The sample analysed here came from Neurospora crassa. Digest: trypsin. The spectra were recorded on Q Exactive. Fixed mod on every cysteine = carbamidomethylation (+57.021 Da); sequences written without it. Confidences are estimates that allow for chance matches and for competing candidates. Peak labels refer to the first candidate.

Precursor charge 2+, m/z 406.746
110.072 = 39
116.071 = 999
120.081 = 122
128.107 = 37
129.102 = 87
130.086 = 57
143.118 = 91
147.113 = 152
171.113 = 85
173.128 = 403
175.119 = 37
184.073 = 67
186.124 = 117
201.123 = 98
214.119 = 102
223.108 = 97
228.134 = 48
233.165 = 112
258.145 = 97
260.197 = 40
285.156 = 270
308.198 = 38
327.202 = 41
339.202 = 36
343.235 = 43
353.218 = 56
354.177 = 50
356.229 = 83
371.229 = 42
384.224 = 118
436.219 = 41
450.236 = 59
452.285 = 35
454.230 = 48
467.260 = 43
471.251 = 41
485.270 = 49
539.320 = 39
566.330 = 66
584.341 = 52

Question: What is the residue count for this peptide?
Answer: 8 amino acid residues.

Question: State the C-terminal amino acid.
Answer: P, that is, proline.

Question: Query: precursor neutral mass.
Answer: From (m/z − 1.00728) × 2 we get 811.477 Da.

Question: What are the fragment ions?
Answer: y1 +P (116.071), b2 +SI (201.123), b3 +G (258.145), b4 +I (371.229), b5 +N (485.270), b6 +V (584.341), b4-18 (353.218), b5-18 (467.260), b6-18 (566.330), a2 (173.128), a4 (343.235), internal-IG-28 (143.118), internal-IG (171.113), internal-NV-28 (186.124), internal-NV (214.119), internal-IN (228.134), internal-GIN (285.156), internal-INV (327.202), internal-GINV (384.224)

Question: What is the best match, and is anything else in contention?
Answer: SIGINVIP
Assignment confidence: almost certain

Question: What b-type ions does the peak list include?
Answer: b2, b3, b4, b5 and b6.